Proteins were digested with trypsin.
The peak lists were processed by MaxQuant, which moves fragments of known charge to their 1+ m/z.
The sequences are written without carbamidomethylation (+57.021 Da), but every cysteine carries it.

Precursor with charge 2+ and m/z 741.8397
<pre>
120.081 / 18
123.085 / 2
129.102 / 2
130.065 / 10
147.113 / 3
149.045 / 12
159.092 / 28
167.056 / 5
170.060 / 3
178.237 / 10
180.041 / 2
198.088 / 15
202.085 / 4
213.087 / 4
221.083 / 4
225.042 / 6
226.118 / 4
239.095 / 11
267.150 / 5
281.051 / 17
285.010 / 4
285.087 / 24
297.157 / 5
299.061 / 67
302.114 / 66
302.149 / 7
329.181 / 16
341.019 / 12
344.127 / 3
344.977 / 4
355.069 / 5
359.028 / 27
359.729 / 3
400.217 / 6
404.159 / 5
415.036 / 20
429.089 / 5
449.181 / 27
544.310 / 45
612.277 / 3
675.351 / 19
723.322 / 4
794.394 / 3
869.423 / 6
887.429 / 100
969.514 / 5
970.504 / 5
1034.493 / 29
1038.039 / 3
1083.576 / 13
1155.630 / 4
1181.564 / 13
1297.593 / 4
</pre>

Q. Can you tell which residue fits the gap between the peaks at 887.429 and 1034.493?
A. The residue mass of phenylalanine (F) is 147.068, which matches the gap of 147.064.

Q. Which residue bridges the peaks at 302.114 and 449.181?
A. The step is 147.067; phenylalanine (F) has residue mass 147.068 and matches it.

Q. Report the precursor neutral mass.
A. Multiplying (m/z − 1.00728) by 2 gives a neutral mass of 1481.665 Da.

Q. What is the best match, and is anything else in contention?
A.
  WDFFPDMPQATK [very high]

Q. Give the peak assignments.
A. Imm-F at 120.081; y(1)-H2O at 129.102; y(1) at 147.113; Imm-W at 159.092; internal-PD at 213.087; internal-PQ at 226.118; internal-PQA at 297.157; b(2) at 302.114; internal-PDM at 344.127; b(3) at 449.181; y(5) at 544.310; y(6) at 675.351; y(8)-H2O at 869.423; y(8) at 887.429; y(9) at 1034.493; y(10) at 1181.564

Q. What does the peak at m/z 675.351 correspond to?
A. Identity of m/z 675.351: y(6) - the last 6 residues (MPQATK), charge 1+.

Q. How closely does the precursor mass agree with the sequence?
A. A theoretical m/z of 741.8397 puts the error at -0.1 ppm.

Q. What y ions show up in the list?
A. y1, y5, y6, y8, y9 and y10.

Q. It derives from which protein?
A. NADH dehydrogenase [ubiquinone] 1 alpha subcomplex subunit 11 (LOC113502313, A0A7E5WG09, Trichoplusia ni), residues 133 to 144.